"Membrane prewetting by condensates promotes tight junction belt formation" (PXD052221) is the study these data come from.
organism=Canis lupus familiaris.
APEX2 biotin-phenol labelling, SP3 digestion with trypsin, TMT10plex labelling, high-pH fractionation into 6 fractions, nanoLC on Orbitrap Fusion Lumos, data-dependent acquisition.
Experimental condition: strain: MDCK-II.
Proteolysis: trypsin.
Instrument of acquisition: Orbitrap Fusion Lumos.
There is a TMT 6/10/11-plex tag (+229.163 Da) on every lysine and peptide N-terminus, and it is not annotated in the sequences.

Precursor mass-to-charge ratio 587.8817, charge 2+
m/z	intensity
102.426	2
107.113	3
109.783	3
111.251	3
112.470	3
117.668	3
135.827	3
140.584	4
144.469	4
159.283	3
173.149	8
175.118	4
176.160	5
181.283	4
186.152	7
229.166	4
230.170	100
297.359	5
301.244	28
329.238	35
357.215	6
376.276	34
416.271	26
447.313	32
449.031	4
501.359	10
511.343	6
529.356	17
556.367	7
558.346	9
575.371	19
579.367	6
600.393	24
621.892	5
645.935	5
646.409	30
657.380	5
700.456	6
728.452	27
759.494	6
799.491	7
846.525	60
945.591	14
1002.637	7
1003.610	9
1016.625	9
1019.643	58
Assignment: VSLAQAK, very high, 99%
Modified residues: only the fixed ones
Monoisotopic mass: 1173.7487 Da
Mass error: +0.1 ppm
Cleavages seen: 6 of 6
Fragment ions:
230.170	whole tag
301.244	a1
329.238	b1
376.276	y1
416.271	b2
447.313	y2
501.359	a3
511.343	b3-H2O
529.356	b3
558.346	y3-NH3
575.371	y3
579.367	parent-NH3 2+
600.393	b4
646.409	y4
700.456	a5
728.452	b5
759.494	y5
799.491	b6
846.525	y6